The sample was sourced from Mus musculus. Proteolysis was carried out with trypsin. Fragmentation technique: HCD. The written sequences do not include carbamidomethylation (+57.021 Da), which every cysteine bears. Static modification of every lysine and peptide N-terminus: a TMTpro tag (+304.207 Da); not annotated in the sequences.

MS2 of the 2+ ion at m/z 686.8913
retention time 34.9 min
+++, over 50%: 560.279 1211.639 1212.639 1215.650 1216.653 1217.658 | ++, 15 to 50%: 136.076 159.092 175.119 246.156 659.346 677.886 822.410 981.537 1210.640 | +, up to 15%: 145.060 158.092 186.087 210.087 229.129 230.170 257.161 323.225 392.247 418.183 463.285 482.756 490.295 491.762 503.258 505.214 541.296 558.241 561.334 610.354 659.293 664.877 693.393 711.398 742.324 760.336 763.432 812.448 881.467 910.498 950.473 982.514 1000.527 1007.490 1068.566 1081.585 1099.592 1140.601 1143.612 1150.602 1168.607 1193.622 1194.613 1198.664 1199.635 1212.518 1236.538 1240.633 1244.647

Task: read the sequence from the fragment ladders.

The precursor has m/z 686.8913 and charge 2+, which gives a neutral mass of 1371.768 Da.

Take water plus a proton (19.018) as the start and read the y series from the C-terminus:
y1 175.119: +156.101 = R
y ion 561.334: +386.215 = residues not identified by this step
y ion 763.432: +202.098 = possibly T + T
y ion 910.498: +147.066 = F
y ion 981.537: +71.039 = A
Gap from the last y ion to MH+: 391.24 = S with the terminal +304.21

b series | from N-terminus | start H+ (1.007):
b1 392.247: +391.240 = S with the terminal +304.21
b2 463.285: +71.038 = A
b3 610.354: +147.069 = F
b4 711.398: +101.044 = T
b5 812.448: +101.050 = T
b7 1000.527: +188.079 = a gap that could be G + M, or S + T
b8 1099.592: +99.065 = V
b9 1198.664: +99.072 = V
Beyond the last b ion, up to the whole peptide (MH+, less water): 156.10 = R

Putting the steps together: SAFTT<gap 188.079>VVR. This is not a full sequence.

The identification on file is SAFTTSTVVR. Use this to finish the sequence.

The gap of 188.079 is ST, calculated 188.080.
The whole peptide comes to 1371.768 Da, against 1371.768 measured.

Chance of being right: 99%
Marked peaks: 158.09 -> y1-NH3+, 175.12 -> y1+, 257.16 -> y2-NH3+, 392.25 -> b1+, 463.29 -> b2+, 482.76 -> y9-NH3++, 561.33 -> y5+, 610.35 -> b3+, 677.89 -> precursor-H2O++, 693.39 -> b4-H2O+, 711.40 -> b4+, 763.43 -> y7+, 812.45 -> b5+, 881.47 -> b6-H2O+, 910.50 -> y8+, 981.54 -> y9+, 982.51 -> b7-H2O+, 1000.53 -> b7+, 1081.59 -> b8-H2O+, 1099.59 -> b8+, 1198.66 -> b9+